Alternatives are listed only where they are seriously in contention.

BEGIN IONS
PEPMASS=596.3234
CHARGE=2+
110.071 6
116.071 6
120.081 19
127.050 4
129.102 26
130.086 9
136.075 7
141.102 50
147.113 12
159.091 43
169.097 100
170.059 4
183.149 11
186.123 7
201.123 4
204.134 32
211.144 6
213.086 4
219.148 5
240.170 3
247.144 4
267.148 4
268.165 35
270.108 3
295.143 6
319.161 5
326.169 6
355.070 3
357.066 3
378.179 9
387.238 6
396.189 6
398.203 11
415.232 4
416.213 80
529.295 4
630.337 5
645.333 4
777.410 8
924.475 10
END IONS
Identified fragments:
b2: 169.097
y4: 416.213
a2: 141.102
b3: 268.165
y2: 204.134
y1-H2O: 129.102
F immonium: 120.081
y1: 147.113
int(IP-CO): 183.149
y4-H2O: 398.203
y8: 924.475
int(FFT-H2O): 378.179
y1-NH3: 130.086
y7: 777.410
y2-H2O: 186.123
a4: 387.238
int(IPD): 326.169
int(IP): 211.144
int(FF): 295.143
int(FFT): 396.189
y6: 630.337
y3: 319.161
int(VF-CO): 219.148
int(VF): 247.144
int(PD): 213.086
b4: 415.232
y5: 529.295
int(FF-CO): 267.148
b6-H2O: 645.333
a3: 240.170
int(PDG): 270.108
Leading candidate: PAVFFTIPDGK - very strong, 99%
Theoretical neutral mass: 1190.6336 Da; Precursor mass error: -1.1 ppm; Share of listed intensity explained: 86%; Bond coverage: 9 of 10; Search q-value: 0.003; Protein: glutamate--tRNA ligase (DASC09_063410, A0AAV5QWR7); Position in protein: 699-709; Measured neutral mass: 1190.632 Da

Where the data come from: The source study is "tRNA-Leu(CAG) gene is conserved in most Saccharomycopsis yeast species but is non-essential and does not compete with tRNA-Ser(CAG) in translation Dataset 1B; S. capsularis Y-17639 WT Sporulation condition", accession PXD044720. The sample was sourced from Saccharomycopsis capsularis. Sample conditions: strain: Y-17639; genotype: wild type; material: cells; medium: YM agar; time: 24 days; condition: sporulation. Proteins were digested with trypsin. MS used: Q Exactive. Where isotope peaks gave a fragment's charge, it was converted to its singly charged m/z.